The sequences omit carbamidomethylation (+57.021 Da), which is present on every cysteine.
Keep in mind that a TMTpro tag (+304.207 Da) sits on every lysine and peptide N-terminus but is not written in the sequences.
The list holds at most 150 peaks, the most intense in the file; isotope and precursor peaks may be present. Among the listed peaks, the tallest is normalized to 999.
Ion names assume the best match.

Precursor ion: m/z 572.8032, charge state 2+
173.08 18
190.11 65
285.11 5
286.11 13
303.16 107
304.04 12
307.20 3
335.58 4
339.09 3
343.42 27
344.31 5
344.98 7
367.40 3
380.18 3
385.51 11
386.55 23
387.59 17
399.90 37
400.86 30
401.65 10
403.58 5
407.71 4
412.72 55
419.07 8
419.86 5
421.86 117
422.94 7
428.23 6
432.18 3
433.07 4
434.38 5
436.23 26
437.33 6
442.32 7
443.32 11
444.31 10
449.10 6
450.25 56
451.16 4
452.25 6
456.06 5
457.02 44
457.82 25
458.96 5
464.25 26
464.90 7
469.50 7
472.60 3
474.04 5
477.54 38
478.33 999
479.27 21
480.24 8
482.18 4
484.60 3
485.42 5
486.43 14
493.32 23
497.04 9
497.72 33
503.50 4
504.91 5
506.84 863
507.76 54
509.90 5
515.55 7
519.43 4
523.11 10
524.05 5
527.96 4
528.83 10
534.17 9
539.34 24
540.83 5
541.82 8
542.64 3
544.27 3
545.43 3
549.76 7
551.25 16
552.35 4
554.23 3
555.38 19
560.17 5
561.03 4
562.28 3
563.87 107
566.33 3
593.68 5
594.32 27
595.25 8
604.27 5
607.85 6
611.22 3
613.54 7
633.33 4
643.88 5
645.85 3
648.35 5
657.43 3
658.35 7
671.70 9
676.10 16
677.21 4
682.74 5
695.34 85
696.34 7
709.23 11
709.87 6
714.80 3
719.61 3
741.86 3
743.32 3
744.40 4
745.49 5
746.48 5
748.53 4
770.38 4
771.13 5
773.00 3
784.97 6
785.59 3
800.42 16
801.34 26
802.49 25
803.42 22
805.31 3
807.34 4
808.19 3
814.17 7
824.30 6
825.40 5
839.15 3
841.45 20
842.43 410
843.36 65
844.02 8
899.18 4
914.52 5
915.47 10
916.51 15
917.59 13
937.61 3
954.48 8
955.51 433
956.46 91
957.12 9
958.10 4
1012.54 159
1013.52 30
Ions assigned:
190.11  y2
303.16  y3
450.25  y4
436.23  b1
594.32  b3
695.34  b4
842.43  b5
955.51  b6
1012.54  b7
563.87  prec-H2O++
437.33  b1 M+1
451.16  y4 M+1
595.25  b3 M+1
696.34  b4 M+1
843.36  b5 M+1
956.46  b6 M+1
1013.52  b7 M+1
Proposed peptide: MSATFIGN
Conf.: 0.99
Chemical formula: C44[13C]7H82N10[15N]2O15S
Precursor mass error: -0.0 ppm
Bonds covered: 6 of 7
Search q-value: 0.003
Neutral mass: 1143.592 Da
Cleavage: one end was not made by the enzyme
Residues whose order the peaks leave open: S2-A3

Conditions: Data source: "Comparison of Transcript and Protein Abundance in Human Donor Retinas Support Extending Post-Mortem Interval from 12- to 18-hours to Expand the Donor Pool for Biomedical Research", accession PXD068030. The sample derives from Homo sapiens. Sample details: material: retina (macular punch inferior to fovea); mixed in multiplex: post-mortem interval 12 h and 18 h, 7 donors; fraction: high pH fraction 26% acetonitrile. The peptides result from digestion with trypsin. The peptide ions were fragmented by CID; the mass spectrometer was Orbitrap Eclipse. The fragment scans are low resolution (about ±0.5 m/z).